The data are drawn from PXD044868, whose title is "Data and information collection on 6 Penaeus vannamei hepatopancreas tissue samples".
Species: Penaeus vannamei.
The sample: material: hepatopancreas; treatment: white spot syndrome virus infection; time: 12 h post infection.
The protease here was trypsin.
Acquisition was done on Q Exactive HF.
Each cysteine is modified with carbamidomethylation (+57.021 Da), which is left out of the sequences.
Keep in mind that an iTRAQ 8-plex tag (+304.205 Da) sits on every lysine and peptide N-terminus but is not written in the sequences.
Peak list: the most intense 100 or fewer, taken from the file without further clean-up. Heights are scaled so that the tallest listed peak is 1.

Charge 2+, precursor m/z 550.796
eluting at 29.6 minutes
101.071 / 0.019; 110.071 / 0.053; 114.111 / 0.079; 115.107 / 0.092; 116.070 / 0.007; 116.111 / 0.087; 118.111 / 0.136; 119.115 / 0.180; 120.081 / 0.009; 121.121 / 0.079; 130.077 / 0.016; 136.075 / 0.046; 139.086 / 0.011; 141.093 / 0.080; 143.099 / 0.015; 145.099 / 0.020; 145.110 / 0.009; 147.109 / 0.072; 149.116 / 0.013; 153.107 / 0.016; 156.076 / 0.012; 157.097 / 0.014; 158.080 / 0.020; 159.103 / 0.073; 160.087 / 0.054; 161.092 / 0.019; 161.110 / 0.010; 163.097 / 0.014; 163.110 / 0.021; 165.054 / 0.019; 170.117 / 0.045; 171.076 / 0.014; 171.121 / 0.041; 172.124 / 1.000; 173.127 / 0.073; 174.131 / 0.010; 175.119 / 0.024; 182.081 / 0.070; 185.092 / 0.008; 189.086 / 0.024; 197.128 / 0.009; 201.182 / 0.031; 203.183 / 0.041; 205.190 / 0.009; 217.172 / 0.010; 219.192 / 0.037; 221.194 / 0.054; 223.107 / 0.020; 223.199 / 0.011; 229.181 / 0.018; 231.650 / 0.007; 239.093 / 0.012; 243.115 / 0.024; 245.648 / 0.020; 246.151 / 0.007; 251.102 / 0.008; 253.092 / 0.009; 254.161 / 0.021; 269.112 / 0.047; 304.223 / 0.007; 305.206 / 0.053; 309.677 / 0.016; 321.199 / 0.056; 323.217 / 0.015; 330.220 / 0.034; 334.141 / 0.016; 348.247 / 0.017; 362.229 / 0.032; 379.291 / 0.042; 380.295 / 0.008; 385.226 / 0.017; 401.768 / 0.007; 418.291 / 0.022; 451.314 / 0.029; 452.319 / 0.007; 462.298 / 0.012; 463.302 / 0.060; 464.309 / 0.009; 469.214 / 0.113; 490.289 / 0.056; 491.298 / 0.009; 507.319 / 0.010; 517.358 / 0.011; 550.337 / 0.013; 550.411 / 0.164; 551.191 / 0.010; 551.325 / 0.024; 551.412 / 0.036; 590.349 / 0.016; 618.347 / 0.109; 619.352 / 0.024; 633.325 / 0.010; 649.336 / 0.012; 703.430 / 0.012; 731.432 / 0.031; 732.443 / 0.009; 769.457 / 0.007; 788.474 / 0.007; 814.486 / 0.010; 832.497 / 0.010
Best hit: GQQLTSY (confidence 75%)
Neutral mass: 1099.577 Da
Ions assigned:
- reporter ion, 119.115
- reporter ion, 118.111
- b(3)+, 618.347
- reporter ion, 115.107
- reporter ion, 116.111
- reporter ion, 114.111
- reporter ion, 121.121
- y(1)+, 182.081
- b(2)+, 490.289
- y(2)+, 269.112
- Y immonium, 136.075
- b(1)+, 362.229
- b(4)+, 731.432
- b(3)+ M+1, 619.352
- Q immonium, 101.071
- a(3)+, 590.349
- a(2)+, 462.298
- y(2)-H2O+, 251.102